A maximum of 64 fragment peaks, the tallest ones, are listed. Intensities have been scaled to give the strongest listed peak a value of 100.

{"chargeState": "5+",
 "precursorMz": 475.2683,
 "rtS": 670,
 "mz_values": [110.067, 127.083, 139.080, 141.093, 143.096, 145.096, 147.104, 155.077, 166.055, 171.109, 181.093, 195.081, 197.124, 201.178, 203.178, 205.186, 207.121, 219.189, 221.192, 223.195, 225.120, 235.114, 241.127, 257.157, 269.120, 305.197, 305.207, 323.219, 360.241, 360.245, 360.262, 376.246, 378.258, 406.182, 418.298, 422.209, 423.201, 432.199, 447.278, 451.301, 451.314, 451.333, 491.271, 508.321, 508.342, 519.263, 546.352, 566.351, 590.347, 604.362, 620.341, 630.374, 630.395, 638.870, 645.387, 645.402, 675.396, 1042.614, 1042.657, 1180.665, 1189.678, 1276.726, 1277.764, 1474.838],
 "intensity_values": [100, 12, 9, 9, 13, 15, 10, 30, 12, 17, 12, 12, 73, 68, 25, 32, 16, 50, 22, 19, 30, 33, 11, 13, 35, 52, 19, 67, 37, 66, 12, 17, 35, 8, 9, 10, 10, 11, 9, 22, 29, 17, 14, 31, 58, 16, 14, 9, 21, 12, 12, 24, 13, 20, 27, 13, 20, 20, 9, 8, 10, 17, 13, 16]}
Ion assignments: [(451.314, "y1 +K[iTRAQ8plex]"), (508.342, "y2 +G"), (645.402, "y3 +H"), (1042.614, "y8"), (590.347, "y9²⁺ +H"), (1276.726, "y10 +P"), (638.870, "y10²⁺"), (1474.838, "y12 +PT"), (546.352, "b2 +[iTRAQ8plex]-QL"), (630.374, "b3-NH3")]
Best candidate: [iTRAQ8plex]-QLTPGN[Ammonia-loss]PTPHGGGLIHGK[iTRAQ8plex] [speculative, 35%]
Neutral mass: 2371.305 Da

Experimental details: The sample was sourced from Arachis hypogaea. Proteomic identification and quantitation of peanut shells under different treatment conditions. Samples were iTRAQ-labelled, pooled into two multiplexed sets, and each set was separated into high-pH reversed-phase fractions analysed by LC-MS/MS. Recorded for this sample: run type: fraction series; material: shell; extract: high-pH reversed-phase peptide fraction; itraq channels: mixed treatment conditions. The digest was prepared with trypsin. Acquisition was done on TripleTOF 5600.